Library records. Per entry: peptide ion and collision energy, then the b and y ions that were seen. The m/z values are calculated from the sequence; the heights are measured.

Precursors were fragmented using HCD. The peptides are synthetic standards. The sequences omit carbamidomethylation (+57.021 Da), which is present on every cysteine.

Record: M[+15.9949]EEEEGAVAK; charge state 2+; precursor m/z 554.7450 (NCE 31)
147.113 = 32 "y1"; 218.150 = 58 "y2";
277.085 = 44 "b2"; 317.218 = 22 "y3";
388.255 = 5 "y4"; 406.128 = 26 "b3";
445.277 = 52 "y5"; 535.170 = 6 "b4";
574.320 = 40 "y6"; 664.213 = 2 "b5";
703.362 = 66 "y7"; 721.234 = 1 "b6";
792.272 = 7 "b7"; 832.405 = 100 "y8";
891.340 = 4 "b8"; 961.447 = 29 "y9"

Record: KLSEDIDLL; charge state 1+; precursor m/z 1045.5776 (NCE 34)
242.186 = 21 "b2"; 245.186 = 4 "y2";
329.218 = 20 "b3"; 360.213 = 2 "y3";
458.261 = 27 "b4"; 573.288 = 89 "b5";
686.372 = 51 "b6"; 801.399 = 100 "b7";
804.399 = 1 "y7"; 914.483 = 35 "b8"

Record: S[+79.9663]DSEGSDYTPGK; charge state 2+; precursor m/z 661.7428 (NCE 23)
147.113 = 3 "y1"; 204.134 = 4 "y2";
283.033 = 10 "b2"; 301.187 = 100 "y3";
370.065 = 9 "b3"; 402.235 = 19 "y4";
499.107 = 7 "b4"; 520.730 = 6 "y10^2";
565.298 = 8 "y5"; 680.325 = 12 "y6";
758.188 = 3 "b7"; 767.357 = 12 "y7";
824.378 = 54 "y8"; 921.251 = 4 "b8";
953.421 = 20 "y9"; 1022.299 = 13 "b9";
1040.453 = 10 "y10"

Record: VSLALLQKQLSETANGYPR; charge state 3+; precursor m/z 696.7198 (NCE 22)
187.108 = 12 "b2"; 272.172 = 38 "y2";
371.229 = 25 "b4"; 389.696 = 12 "y7^2";
484.313 = 25 "b5"; 491.308 = 50 "b9^2";
492.257 = 50 "y4"; 547.850 = 25 "b10^2";
591.366 = 25 "b11^2"; 597.397 = 12 "b6";
606.299 = 100 "y5"; 677.337 = 88 "y6";
682.352 = 50 "y12^2"; 706.411 = 25 "b13^2";
746.381 = 38 "y13^2"; 778.384 = 75 "y7";
802.923 = 75 "y14^2"; 827.462 = 25 "b16^2";
859.465 = 75 "y15^2"; 894.984 = 75 "y16^2";
907.427 = 50 "y8"; 951.526 = 38 "y17^2";
981.609 = 25 "b9"; 994.459 = 75 "y9";
995.042 = 50 "y18^2"; 1094.693 = 25 "b10";
1107.543 = 25 "y10"

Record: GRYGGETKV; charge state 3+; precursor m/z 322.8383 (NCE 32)
118.086 = 7 "y1"; 214.130 = 100 "b2";
246.181 = 42 "y2"; 347.229 = 34 "y3";
377.193 = 25 "b3"; 434.215 = 36 "b4";
476.271 = 5 "y4"; 491.236 = 54 "b5";
533.293 = 5 "y5"; 590.314 = 3 "y6";
620.279 = 5 "b6"

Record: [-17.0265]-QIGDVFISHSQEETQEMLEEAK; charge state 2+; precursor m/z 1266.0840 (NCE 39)
147.113 = 15 "y1"; 218.150 = 27 "y2";
225.123 = 16 "b2"; 282.145 = 5 "b3";
347.193 = 8 "y3"; 397.172 = 100 "b4";
476.235 = 12 "y4"; 496.240 = 59 "b5";
589.319 = 13 "y5"; 643.309 = 22 "b6";
720.360 = 9 "y6"; 756.393 = 4 "b7";
844.875 = 2 "y14^2"; 849.402 = 5 "y7";
906.408 = 2 "b16^2"; 980.484 = 4 "b9";
1067.516 = 5 "b10"; 1078.509 = 4 "y9";
1195.574 = 7 "b11"; 1207.551 = 2 "y10";
1324.617 = 7 "b12"; 1453.659 = 8 "b13";
1551.684 = 2 "y13"; 1811.808 = 4 "b16"

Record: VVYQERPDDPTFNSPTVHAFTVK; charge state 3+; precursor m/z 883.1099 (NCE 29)
147.113 = 18 "y1"; 199.144 = 40 "b2";
246.181 = 9 "y2"; 347.229 = 12 "y3";
351.700 = 4 "y6^2"; 362.207 = 5 "b3";
401.235 = 4 "y7^2"; 451.758 = 4 "y8^2";
490.266 = 3 "b4"; 494.297 = 14 "y4";
500.285 = 42 "y9^2"; 543.801 = 21 "y10^2";
551.762 = 8 "b9^2"; 565.334 = 20 "y5";
600.288 = 4 "b10^2"; 600.822 = 12 "y11^2";
619.309 = 3 "b5"; 650.812 = 11 "b11^2";
674.356 = 8 "y12^2"; 702.393 = 39 "y6";
724.346 = 2 "b12^2"; 773.407 = 17 "y14^2";
775.410 = 18 "b6"; 781.368 = 5 "b13^2";
801.462 = 11 "y7"; 824.884 = 6 "b14^2";
830.920 = 5 "y15^2"; 872.462 = 3 "b7";
902.509 = 12 "y8"; 923.934 = 2 "b16^2";
936.960 = 2 "y17^2"; 987.489 = 17 "b8";
999.562 = 100 "y9"; 1015.010 = 3 "y18^2";
1041.998 = 6 "b18^2"; 1077.516 = 3 "b19^2";
1079.532 = 6 "y19^2"; 1086.594 = 39 "y10";
1102.516 = 93 "b9"; 1143.561 = 10 "y20^2";
1151.050 = 3 "b20^2"; 1199.569 = 5 "b10";
1200.637 = 36 "y11"; 1225.093 = 34 "y21^2";
1274.627 = 4 "y22^2"; 1300.617 = 28 "b11";
1347.706 = 11 "y12"; 1447.685 = 10 "b12";
1545.806 = 6 "y14"; 1561.728 = 7 "b13";
1648.760 = 6 "b14"

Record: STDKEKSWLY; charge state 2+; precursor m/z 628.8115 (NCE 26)
182.081 = 29 "y1"; 189.087 = 28 "b2";
295.165 = 36 "y2"; 304.114 = 5 "b3";
345.177 = 1 "b6^2"; 432.209 = 6 "b4";
477.258 = 8 "y7^2"; 481.245 = 3 "y3";
481.733 = 16 "b8^2"; 534.772 = 20 "y8^2";
538.275 = 100 "b9^2"; 561.251 = 13 "b5";
568.277 = 2 "y4"; 585.295 = 11 "y9^2";
689.346 = 14 "b6"; 696.372 = 9 "y5";
776.378 = 10 "b7"; 825.414 = 16 "y6";
953.509 = 8 "y7"; 962.458 = 24 "b8";
1068.536 = 13 "y8"; 1075.542 = 17 "b9"

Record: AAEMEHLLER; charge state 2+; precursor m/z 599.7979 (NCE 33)
143.081 = 57 "b2"; 175.119 = 58 "y1";
272.124 = 65 "b3"; 304.162 = 25 "y2";
334.198 = 31 "y5^2"; 398.719 = 9 "y6^2";
403.165 = 7 "b4"; 417.246 = 43 "y3";
464.239 = 36 "y7^2"; 528.761 = 48 "y8^2";
530.330 = 52 "y4"; 532.207 = 6 "b5";
564.279 = 47 "y9^2"; 667.389 = 100 "y5";
669.266 = 17 "b6"; 782.350 = 14 "b7";
796.431 = 69 "y6"; 895.434 = 7 "b8";
927.472 = 57 "y7"; 1024.477 = 10 "b9";
1056.514 = 38 "y8"; 1127.551 = 5 "y9"

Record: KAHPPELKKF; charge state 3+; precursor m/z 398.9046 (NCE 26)
166.086 = 20 "y1"; 268.184 = 9 "y4^2";
294.181 = 11 "y2"; 330.677 = 2 "b6^2";
337.198 = 32 "b3"; 381.231 = 14 "y6^2";
387.219 = 16 "b7^2"; 422.276 = 5 "y3";
429.758 = 100 "y7^2"; 451.266 = 7 "b8^2";
498.287 = 11 "y8^2"; 515.314 = 5 "b9^2";
533.806 = 23 "y9^2"; 535.360 = 7 "y4";
664.403 = 5 "y5"; 761.456 = 14 "y6";
773.430 = 5 "b7"; 858.508 = 20 "y7";
901.525 = 2 "b8"

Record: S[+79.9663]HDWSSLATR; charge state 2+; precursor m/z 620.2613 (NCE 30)
175.119 = 14 "y1"; 276.167 = 6 "y2";
305.065 = 18 "b2"; 347.204 = 8 "y3";
420.091 = 13 "b3"; 460.288 = 7 "y4";
536.762 = 15 "y9^2"; 547.320 = 15 "y5";
606.171 = 2 "b4"; 634.352 = 48 "y6";
820.431 = 100 "y7"; 935.458 = 62 "y8"